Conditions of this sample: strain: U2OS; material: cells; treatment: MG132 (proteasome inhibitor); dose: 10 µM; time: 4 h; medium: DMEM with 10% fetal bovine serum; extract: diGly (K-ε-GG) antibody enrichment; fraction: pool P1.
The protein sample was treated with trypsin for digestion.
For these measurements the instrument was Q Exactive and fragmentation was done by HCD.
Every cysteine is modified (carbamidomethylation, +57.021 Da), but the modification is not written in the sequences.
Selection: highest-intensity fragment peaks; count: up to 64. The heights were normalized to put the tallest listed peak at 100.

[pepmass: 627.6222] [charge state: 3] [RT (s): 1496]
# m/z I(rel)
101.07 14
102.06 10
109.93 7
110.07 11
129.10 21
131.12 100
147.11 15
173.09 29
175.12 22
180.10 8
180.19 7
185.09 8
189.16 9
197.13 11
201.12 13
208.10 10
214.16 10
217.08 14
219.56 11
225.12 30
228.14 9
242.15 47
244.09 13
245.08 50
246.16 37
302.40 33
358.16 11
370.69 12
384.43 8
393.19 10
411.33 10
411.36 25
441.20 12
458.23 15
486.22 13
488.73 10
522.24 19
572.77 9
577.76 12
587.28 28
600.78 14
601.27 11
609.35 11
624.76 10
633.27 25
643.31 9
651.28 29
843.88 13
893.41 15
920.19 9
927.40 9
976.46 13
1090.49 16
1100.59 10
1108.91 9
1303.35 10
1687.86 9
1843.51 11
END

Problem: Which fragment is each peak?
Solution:
* 101.07 = immonium Q
* 102.06 = immonium E
* 175.12 = y1
* 214.16 = a2
* 225.12 = b2-NH3
* 242.15 = b2
* 246.16 = y2
* 358.16 = int. DEI
* 393.19 = y3
* 458.23 = y4-CH4SO
* 486.22 = b4
* 522.24 = y4
* 577.76 = y8(2+)
* 587.28 = y5-CH4SO
* 633.27 = y5-H2O
* 651.28 = y5
* 893.41 = y6
* 976.46 = y7-CH4SO
* 1090.49 = y8-CH4SO

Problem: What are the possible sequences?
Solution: LQDEIQNM(ox)K(gg)EEM(ox)AR [0.99]

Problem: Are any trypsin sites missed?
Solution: No missed sites.

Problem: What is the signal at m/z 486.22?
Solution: Identity of m/z 486.22: b4 - the first 4 residues (LQDE), charge 1+.

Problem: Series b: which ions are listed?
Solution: b2 and b4.